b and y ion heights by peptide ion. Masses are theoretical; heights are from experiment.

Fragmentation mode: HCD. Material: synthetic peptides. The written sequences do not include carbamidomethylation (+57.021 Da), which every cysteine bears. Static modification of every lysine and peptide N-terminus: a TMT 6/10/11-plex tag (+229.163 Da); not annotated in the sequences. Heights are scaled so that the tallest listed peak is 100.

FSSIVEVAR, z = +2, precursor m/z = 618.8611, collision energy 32
175.119, 46 (y1) | 246.156, 4 (y2) | 345.224, 35 (y3) | 377.239, 20 (b1) | 464.271, 8 (b2) |
474.267, 4 (y4) | 551.303, 16 (b3) | 573.336, 8 (y5) | 664.387, 50 (b4) | 686.420, 6 (y6) |
763.455, 44 (b5) | 773.452, 15 (y7) | 860.484, 52 (y8) | 892.498, 100 (b6) | 991.566, 31 (b7) |
1062.603, 29 (b8)

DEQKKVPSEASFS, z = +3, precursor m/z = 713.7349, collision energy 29
106.050, 5 (y1) | 253.118, 45 (y2) | 340.150, 3 (y3) | 345.197, 38 (b1) | 474.240, 15 (b2) |
480.282, 10 (b4²⁺) | 602.298, 5 (b3) | 658.911, 35 (b5²⁺) | 708.445, 100 (b6²⁺) | 724.315, 28 (y7) |
800.487, 5 (b8²⁺) | 833.482, 8 (y11²⁺) | 865.009, 25 (b9²⁺) | 898.004, 12 (y12²⁺) | 900.527, 25 (b10²⁺) |
944.043, 35 (b11²⁺)

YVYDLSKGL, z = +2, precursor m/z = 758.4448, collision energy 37
393.234, 74 (b1) | 492.302, 45 (b2) | 546.381, 21 (y3) | 633.413, 38 (y4) | 655.365, 21 (b3) |
664.387, 13 (b7²⁺) | 692.897, 9 (b8²⁺) | 746.497, 64 (y5) | 770.392, 100 (b4) | 861.524, 26 (y6) |
883.476, 25 (b5) | 970.508, 17 (b6) | 1024.588, 38 (y7) | 1123.656, 28 (y8)

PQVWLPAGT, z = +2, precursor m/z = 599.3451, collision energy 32
120.066, 4 (y1) | 177.087, 5 (y2) | 248.124, 2 (y3) | 345.177, 69 (y4) | 455.282, 7 (b2) |
458.261, 4 (y5) | 554.350, 37 (b3) | 740.429, 74 (b4) | 853.513, 100 (b5) | 1021.603, 6 (b7)

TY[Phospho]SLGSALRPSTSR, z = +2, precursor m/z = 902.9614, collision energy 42
175.119, 84 (y1) | 262.151, 14 (y2) | 331.218, 78 (b1) | 363.199, 9 (y3) | 547.283, 100 (y5) |
574.248, 19 (b2) | 616.341, 8 (y12²⁺) | 629.823, 16 (b9²⁺) | 661.280, 34 (b3) | 774.364, 25 (b4) |
815.906, 15 (b13²⁺) | 831.385, 28 (b5) | 918.417, 13 (b6) | 1102.538, 10 (b8) | 1258.639, 8 (b9) |
1474.705, 7 (y13)

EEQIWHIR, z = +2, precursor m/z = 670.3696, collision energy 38
175.119, 38 (y1) | 288.203, 8 (y2) | 359.213, 100 (b1) | 425.262, 7 (y3) | 488.255, 11 (b2) |
526.772, 13 (b6²⁺) | 583.314, 3 (b7²⁺) | 611.341, 6 (y4) | 616.314, 26 (b3) | 724.425, 3 (y5) |
729.398, 32 (b4) | 852.484, 7 (y6) | 915.477, 20 (b5) | 981.526, 7 (y7) | 1052.536, 5 (b6) |
1165.620, 4 (b7)